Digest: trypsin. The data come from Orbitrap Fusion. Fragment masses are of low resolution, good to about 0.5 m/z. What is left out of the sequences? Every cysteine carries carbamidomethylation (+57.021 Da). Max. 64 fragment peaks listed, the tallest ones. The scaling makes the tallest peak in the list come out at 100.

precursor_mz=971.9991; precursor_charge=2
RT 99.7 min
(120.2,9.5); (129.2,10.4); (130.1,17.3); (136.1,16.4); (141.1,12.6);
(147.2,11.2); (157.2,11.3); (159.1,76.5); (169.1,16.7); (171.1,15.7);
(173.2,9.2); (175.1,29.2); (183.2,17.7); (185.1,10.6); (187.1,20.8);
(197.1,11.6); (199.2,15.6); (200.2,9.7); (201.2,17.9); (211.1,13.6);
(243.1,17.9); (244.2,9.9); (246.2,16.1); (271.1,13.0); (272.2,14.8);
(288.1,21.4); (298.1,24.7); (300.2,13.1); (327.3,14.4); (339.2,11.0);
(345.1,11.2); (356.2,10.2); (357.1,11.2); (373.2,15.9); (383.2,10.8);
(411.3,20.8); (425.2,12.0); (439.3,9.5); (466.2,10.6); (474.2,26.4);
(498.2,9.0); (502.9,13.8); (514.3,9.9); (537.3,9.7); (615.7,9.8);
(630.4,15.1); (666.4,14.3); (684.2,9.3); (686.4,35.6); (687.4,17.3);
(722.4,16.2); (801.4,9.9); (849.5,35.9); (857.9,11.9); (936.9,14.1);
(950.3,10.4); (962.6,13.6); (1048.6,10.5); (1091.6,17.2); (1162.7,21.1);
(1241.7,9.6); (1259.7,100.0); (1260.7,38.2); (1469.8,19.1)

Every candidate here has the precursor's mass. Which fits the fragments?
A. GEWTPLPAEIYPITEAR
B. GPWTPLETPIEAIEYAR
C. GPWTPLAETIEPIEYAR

(A)
Counting the matched b and y ions gives 14 for A, 4 for B and 3 for C.

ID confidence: very strong
Peak annotations:
175.1 → y1 +R
246.2 → y2 +A
686.4 → y6
849.5 → y7 +Y
962.6 → y8 +I
1091.6 → y9 +E
1162.7 → y10 +A
1259.7 → y11 +P
630.4 → y11(2+)
1469.8 → y13 +PL
187.1 → b2 +GE
373.2 → b3 +W
474.2 → b4 +T
684.2 → b6 +PL
157.2 → y1-18
1241.7 → y11-18
169.1 → b2-18
666.4 → b6-18
136.1 → immonium Y
687.4 → y6 13C
1260.7 → y11 13C